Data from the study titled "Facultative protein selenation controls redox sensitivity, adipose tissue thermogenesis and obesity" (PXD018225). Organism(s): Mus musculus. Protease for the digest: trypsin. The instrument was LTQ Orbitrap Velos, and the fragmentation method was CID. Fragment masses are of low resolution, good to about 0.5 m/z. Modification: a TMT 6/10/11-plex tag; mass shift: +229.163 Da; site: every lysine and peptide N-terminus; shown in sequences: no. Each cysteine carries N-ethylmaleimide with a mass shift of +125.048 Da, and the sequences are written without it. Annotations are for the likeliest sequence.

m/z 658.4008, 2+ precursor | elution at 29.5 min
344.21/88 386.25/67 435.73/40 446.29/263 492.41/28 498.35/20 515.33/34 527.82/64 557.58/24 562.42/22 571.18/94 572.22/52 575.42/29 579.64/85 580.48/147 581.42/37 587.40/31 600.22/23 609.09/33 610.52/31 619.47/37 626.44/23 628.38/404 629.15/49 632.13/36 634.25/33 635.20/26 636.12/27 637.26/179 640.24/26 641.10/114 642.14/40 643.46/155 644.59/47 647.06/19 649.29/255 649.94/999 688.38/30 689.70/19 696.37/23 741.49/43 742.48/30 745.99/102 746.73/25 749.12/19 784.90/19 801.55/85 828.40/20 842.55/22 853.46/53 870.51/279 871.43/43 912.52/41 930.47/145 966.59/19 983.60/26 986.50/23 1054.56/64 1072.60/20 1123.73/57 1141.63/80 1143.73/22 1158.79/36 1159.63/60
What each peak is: 446.29 -> y4, 575.42 -> y5 +E, 688.38 -> y6 +L, 801.55 -> y7 +L, 930.47 -> y8 +E, 386.25 -> b1 +R, 515.33 -> b2 +E, 628.38 -> b3 +L, 741.49 -> b4 +L, 870.51 -> b5 +E, 983.60 -> b6 +L, 1054.56 -> b7 +A, 1141.63 -> b8 +S, 912.52 -> y8-H2O, 498.35 -> b2-NH3, 853.46 -> b5-NH3, 966.59 -> b6-NH3, 1123.73 -> b8-H2O, 842.55 -> a5, 649.29 -> prec-H2O++, 871.43 -> b5 isotope
Top hit: RELLELASR
Posterior probability: 0.99
Could also be: nothing close
Modifications: only the fixed ones
Formula: C54[13C]4H103N16[15N]O17
Calculated mass: 1314.7822 Da
Bonds covered: 8 of 8
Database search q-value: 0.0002
From protein: Vigilin (Hdlbp, Q8VDJ3)
Species: Mus musculus